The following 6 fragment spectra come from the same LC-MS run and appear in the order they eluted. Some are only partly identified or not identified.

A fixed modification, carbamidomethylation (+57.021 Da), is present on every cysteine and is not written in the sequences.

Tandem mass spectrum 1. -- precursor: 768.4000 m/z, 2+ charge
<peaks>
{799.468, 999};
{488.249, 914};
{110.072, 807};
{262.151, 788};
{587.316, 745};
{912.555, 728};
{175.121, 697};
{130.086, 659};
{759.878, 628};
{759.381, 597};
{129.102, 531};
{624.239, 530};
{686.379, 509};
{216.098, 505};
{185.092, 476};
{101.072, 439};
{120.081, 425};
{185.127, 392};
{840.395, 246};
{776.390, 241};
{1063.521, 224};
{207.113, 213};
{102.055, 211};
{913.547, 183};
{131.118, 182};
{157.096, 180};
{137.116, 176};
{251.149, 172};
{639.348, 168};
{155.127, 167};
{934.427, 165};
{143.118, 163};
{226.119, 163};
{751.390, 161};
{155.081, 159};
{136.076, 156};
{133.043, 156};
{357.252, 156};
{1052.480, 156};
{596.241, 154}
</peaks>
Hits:
  ENENHLLVVPESR (prob. 0.90)
Modified residues: none
Order not shown by the fragments: E1-H5, P10-E11
Annotation:
<peaks>
{799.468, 999} <y7>;
{488.249, 914} <y4>;
{110.072, 807} <immonium H>;
{262.151, 788} <y2>;
{587.316, 745} <y5>;
{912.555, 728} <y8>;
{175.121, 697} <y1>;
{130.086, 659} <?>;
{759.878, 628} <precursor-NH3^2>;
{759.381, 597} <precursor-H2O^2>;
{129.102, 531} <?>;
{624.239, 530} <b5>;
{686.379, 509} <y6>;
{216.098, 505} <a2>;
{185.092, 476} <?>;
{101.072, 439} <?>;
{120.081, 425} <?>;
{185.127, 392} <?>;
{840.395, 246} <?>;
{776.390, 241} <?>;
{1063.521, 224} <?>;
{207.113, 213} <?>;
{102.055, 211} <a1>;
{913.547, 183} <?>;
{131.118, 182} <?>;
{157.096, 180} <?>;
{137.116, 176} <?>;
{251.149, 172} <internal HL>;
{639.348, 168} <?>;
{155.127, 167} <?>;
{934.427, 165} <?>;
{143.118, 163} <?>;
{226.119, 163} <?>;
{751.390, 161} <?>;
{155.081, 159} <?>;
{136.076, 156} <?>;
{133.043, 156} <?>;
{357.252, 156} <?>;
{1052.480, 156} <?>;
{596.241, 154} <a5>
</peaks>

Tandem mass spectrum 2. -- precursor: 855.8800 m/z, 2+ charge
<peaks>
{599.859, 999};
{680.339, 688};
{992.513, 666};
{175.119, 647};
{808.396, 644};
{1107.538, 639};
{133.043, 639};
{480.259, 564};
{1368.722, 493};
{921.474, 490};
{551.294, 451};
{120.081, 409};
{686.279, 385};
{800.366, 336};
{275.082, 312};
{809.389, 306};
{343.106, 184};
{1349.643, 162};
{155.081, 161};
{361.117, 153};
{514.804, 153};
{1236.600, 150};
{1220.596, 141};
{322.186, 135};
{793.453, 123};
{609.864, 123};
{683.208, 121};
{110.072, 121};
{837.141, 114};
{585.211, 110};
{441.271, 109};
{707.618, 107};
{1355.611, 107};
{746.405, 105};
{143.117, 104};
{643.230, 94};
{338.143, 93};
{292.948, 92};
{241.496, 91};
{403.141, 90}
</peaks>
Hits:
  EACNQDALQEAGTFR as its M+1 isotope (prob. 0.90)
Modified residues: only the fixed ones
Order not shown by the fragments: E1-C3, N4-Q5, G12-T13
Annotation:
<peaks>
{599.859, 999} <?>;
{680.339, 688} <y6>;
{992.513, 666} <y9>;
{175.119, 647} <y1>;
{808.396, 644} <y7>;
{1107.538, 639} <y10>;
{133.043, 639} <immonium C(cam)>;
{480.259, 564} <y4>;
{1368.722, 493} <?>;
{921.474, 490} <y8>;
{551.294, 451} <y5>;
{120.081, 409} <immonium F>;
{686.279, 385} <?>;
{800.366, 336} <?>;
{275.082, 312} <internal CN>;
{809.389, 306} <?>;
{343.106, 184} <b3-H2O>;
{1349.643, 162} <y12>;
{155.081, 161} <?>;
{361.117, 153} <b3>;
{514.804, 153} <?>;
{1236.600, 150} <?>;
{1220.596, 141} <?>;
{322.186, 135} <y2>;
{793.453, 123} <?>;
{609.864, 123} <?>;
{683.208, 121} <?>;
{110.072, 121} <?>;
{837.141, 114} <?>;
{585.211, 110} <b5-H2O>;
{441.271, 109} <?>;
{707.618, 107} <?>;
{1355.611, 107} <?>;
{746.405, 105} <?>;
{143.117, 104} <?>;
{643.230, 94} <?>;
{338.143, 93} <?>;
{292.948, 92} <?>;
{241.496, 91} <?>;
{403.141, 90} <internal CNQ>
</peaks>

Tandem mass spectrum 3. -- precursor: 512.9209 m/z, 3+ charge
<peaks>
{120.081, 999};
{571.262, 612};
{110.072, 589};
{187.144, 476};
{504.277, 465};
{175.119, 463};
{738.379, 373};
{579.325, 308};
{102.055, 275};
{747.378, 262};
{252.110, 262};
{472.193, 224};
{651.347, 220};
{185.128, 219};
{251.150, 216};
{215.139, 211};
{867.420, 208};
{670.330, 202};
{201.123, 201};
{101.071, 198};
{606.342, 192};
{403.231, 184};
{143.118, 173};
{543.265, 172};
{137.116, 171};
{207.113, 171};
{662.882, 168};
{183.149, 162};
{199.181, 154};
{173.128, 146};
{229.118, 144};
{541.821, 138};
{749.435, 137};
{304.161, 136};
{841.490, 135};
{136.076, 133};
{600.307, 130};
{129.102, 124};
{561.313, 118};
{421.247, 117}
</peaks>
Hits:
  HNYGVVESFTVQ[Deamidated]R (prob. 0.99)
Modified residues: deamidation on Q12
Order not shown by the fragments: H1-N2, Y3-G4
Annotation:
<peaks>
{120.081, 999} <immonium F>;
{571.262, 612} <b5>;
{110.072, 589} <immonium H>;
{187.144, 476} <?>;
{504.277, 465} <y4>;
{175.119, 463} <y1>;
{738.379, 373} <y6>;
{579.325, 308} <?>;
{102.055, 275} <immonium E>;
{747.378, 262} <?>;
{252.110, 262} <b2>;
{472.193, 224} <b4>;
{651.347, 220} <y5>;
{185.128, 219} <?>;
{251.150, 216} <?>;
{215.139, 211} <?>;
{867.420, 208} <y7>;
{670.330, 202} <b6>;
{201.123, 201} <internal TV>;
{101.071, 198} <?>;
{606.342, 192} <?>;
{403.231, 184} <y3>;
{143.118, 173} <?>;
{543.265, 172} <a5>;
{137.116, 171} <?>;
{207.113, 171} <?>;
{662.882, 168} <?>;
{183.149, 162} <?>;
{199.181, 154} <?>;
{173.128, 146} <internal TV-CO>;
{229.118, 144} <internal VE>;
{541.821, 138} <?>;
{749.435, 137} <?>;
{304.161, 136} <y2>;
{841.490, 135} <?>;
{136.076, 133} <immonium Y>;
{600.307, 130} <?>;
{129.102, 124} <?>;
{561.313, 118} <?>;
{421.247, 117} <?>
</peaks>

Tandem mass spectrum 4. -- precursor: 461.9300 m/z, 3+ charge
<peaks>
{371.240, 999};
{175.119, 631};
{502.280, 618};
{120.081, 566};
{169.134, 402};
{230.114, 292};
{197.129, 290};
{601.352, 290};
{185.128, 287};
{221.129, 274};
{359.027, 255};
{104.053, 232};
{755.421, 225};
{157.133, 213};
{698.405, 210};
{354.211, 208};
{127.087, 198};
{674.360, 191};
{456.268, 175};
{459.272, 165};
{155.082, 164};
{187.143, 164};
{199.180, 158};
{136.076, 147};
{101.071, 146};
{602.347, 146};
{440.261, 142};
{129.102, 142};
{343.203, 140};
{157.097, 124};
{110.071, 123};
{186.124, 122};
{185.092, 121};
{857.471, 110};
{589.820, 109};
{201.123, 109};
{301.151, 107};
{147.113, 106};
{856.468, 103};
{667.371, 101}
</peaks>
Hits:
  LATQLTGPVMPVR as its M+1 isotope (prob. 0.80)
  LATQ[Deamidated]LTGPVMPVR (prob. 0.10)
The 1 Da shift has two readings: isotope or deamidation.
Annotation (best match):
<peaks>
{371.240, 999} <y3>;
{175.119, 631} <y1>;
{502.280, 618} <y4>;
{120.081, 566} <?>;
{169.134, 402} <internal PV-CO>;
{230.114, 292} <internal TQ>;
{197.129, 290} <internal PV>;
{601.352, 290} <y5>;
{185.128, 287} <b2>;
{221.129, 274} <?>;
{359.027, 255} <?>;
{104.053, 232} <immonium M>;
{755.421, 225} <y7>;
{157.133, 213} <a2>;
{698.405, 210} <y6>;
{354.211, 208} <y3-NH3>;
{127.087, 198} <internal GP-CO>;
{674.360, 191} <?>;
{456.268, 175} <?>;
{459.272, 165} <?>;
{155.082, 164} <internal GP>;
{187.143, 164} <?>;
{199.180, 158} <?>;
{136.076, 147} <?>;
{101.071, 146} <immonium Q>;
{602.347, 146} <?>;
{440.261, 142} <?>;
{129.102, 142} <?>;
{343.203, 140} <?>;
{157.097, 124} <?>;
{110.071, 123} <?>;
{186.124, 122} <y3^2>;
{185.092, 121} <?>;
{857.471, 110} <y8 isotope>;
{589.820, 109} <?>;
{201.123, 109} <?>;
{301.151, 107} <internal ATQ>;
{147.113, 106} <?>;
{856.468, 103} <y8>;
{667.371, 101} <b7-H2O>
</peaks>

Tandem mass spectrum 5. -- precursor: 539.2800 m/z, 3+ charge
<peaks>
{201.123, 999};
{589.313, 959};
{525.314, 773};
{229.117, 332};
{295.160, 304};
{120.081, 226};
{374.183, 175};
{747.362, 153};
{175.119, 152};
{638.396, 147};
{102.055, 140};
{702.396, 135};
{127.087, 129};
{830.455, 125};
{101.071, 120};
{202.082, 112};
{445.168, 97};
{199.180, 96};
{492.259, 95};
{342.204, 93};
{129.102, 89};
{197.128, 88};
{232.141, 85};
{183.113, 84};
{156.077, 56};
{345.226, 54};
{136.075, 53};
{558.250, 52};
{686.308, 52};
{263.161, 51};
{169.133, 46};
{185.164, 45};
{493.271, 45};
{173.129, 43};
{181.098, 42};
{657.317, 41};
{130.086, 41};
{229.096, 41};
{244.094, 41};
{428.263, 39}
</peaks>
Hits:
  DLISNNEQLPM[Oxidation]LGR (prob. 0.90)
Modified residues: oxidation on M11
Order not shown by the fragments: D1-L2, S4-N6
Annotation:
<peaks>
{201.123, 999} <a2>;
{589.313, 959} <y5>;
{525.314, 773} <y5-CH4SO>;
{229.117, 332} <b2>;
{295.160, 304} <y5^2>;
{120.081, 226} <?>;
{374.183, 175} <?>;
{747.362, 153} <?>;
{175.119, 152} <y1>;
{638.396, 147} <y6-CH4SO>;
{102.055, 140} <immonium E>;
{702.396, 135} <y6>;
{127.087, 129} <?>;
{830.455, 125} <y7>;
{101.071, 120} <immonium Q>;
{202.082, 112} <internal SN>;
{445.168, 97} <internal SNNE>;
{199.180, 96} <?>;
{492.259, 95} <y4>;
{342.204, 93} <b3>;
{129.102, 89} <?>;
{197.128, 88} <?>;
{232.141, 85} <y2>;
{183.113, 84} <?>;
{156.077, 56} <?>;
{345.226, 54} <y3>;
{136.075, 53} <?>;
{558.250, 52} <?>;
{686.308, 52} <?>;
{263.161, 51} <y5-CH4SO^2>;
{169.133, 46} <?>;
{185.164, 45} <?>;
{493.271, 45} <?>;
{173.129, 43} <?>;
{181.098, 42} <?>;
{657.317, 41} <b6>;
{130.086, 41} <?>;
{229.096, 41} <?>;
{244.094, 41} <internal NE>;
{428.263, 39} <y4-CH4SO>
</peaks>

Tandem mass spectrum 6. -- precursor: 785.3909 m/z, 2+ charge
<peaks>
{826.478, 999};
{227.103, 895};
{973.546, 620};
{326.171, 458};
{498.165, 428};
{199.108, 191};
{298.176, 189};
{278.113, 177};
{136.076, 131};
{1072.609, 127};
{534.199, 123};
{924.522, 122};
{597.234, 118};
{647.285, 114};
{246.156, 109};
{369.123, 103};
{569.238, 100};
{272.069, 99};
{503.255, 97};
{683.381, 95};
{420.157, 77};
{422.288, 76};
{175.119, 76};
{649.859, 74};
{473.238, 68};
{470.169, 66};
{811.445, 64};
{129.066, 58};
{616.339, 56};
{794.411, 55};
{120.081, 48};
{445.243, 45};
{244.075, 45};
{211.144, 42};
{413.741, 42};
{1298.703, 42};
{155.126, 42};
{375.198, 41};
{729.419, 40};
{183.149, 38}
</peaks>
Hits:
  [Gln->pyro-Glu]-QCPEVFPLLQEAR (prob. 0.99)
Modified residues: cyclisation to pyroglutamate on the N-terminus
Order not shown by the fragments: Q1-C2
Annotation:
<peaks>
{826.478, 999} <y7>;
{227.103, 895} <internal PE>;
{973.546, 620} <y8>;
{326.171, 458} <internal PEV>;
{498.165, 428} <b4>;
{199.108, 191} <internal PE-CO>;
{298.176, 189} <?>;
{278.113, 177} <?>;
{136.076, 131} <?>;
{1072.609, 127} <y9>;
{534.199, 123} <?>;
{924.522, 122} <?>;
{597.234, 118} <b5>;
{647.285, 114} <?>;
{246.156, 109} <y2>;
{369.123, 103} <b3>;
{569.238, 100} <a5>;
{272.069, 99} <b2>;
{503.255, 97} <y4>;
{683.381, 95} <?>;
{420.157, 77} <?>;
{422.288, 76} <?>;
{175.119, 76} <y1>;
{649.859, 74} <y11^2>;
{473.238, 68} <internal PEVF>;
{470.169, 66} <a4>;
{811.445, 64} <?>;
{129.066, 58} <?>;
{616.339, 56} <y5>;
{794.411, 55} <?>;
{120.081, 48} <immonium F>;
{445.243, 45} <?>;
{244.075, 45} <a2>;
{211.144, 42} <internal PL>;
{413.741, 42} <y7^2>;
{1298.703, 42} <y11>;
{155.126, 42} <?>;
{375.198, 41} <y3>;
{729.419, 40} <y6>;
{183.149, 38} <internal PL-CO>
</peaks>

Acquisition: The specimen is from Homo sapiens. Experimental condition: material: formalin-fixed paraffin-embedded tumor tissue; clinical group: diffuse large B-cell lymphoma; mixed: patient tumor and super-SILAC cell line standard; extract: tryptic peptides, strong anion exchange fractionation. Proteins were digested with trypsin. Acquired with HCD fragmentation.